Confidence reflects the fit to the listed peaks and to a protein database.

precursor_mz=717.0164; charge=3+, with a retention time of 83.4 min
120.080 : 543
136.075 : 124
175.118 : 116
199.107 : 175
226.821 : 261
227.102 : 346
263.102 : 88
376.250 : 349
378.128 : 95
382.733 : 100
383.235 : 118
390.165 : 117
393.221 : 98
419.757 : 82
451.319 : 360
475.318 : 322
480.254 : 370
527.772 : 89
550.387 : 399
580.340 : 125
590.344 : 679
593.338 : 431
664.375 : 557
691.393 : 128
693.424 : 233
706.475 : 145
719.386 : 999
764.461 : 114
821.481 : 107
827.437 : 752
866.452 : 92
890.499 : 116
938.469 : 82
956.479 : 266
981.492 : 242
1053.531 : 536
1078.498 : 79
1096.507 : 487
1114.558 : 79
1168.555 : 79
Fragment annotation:
y1 175.118
y3 393.221
y4 480.254
y5 593.338
y6 664.375
y7 827.437
y8 956.479
y9 1053.531
y10 1168.555
b1 376.250
b2 475.318
b3 590.344
b4 719.386
b5 866.452
b7 1096.507
y8-H2O 938.469
b7-H2O 1078.498
a4 691.393
int. PE-CO 199.107
int. PE 227.102
int. FD 263.102
int. FDD 378.128
int. PEY 390.165
imm F 120.080
imm Y 136.075
Best hit: (+304.21)-AVDEFDDPEYALSFAR
Match confidence: 99%
Close rivals: none in contention
Modifications: a TMTpro tag on the N-terminus; Error: -2.9 ppm; Explained intensity: 75%; Bond coverage: 14 of 15; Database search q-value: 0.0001; Observed mass: 2148.027 Da; Order not fixed by the main ion series: F14-A15

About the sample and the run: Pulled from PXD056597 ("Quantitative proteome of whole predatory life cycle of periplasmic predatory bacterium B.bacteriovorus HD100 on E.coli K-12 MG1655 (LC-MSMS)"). The material is from Bdellovibrio bacteriovorus HD100. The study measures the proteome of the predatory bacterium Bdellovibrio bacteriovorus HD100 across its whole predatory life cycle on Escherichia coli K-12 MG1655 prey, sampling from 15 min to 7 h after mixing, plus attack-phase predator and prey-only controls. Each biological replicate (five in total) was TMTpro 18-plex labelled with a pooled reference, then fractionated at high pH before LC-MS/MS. Experimental condition: strain: HD100 and K-12 MG1655; material: cell pellet; genotype: wild type; medium: Ca/HEPES buffer. Proteins were digested with trypsin. Which instrument? Orbitrap Fusion Lumos.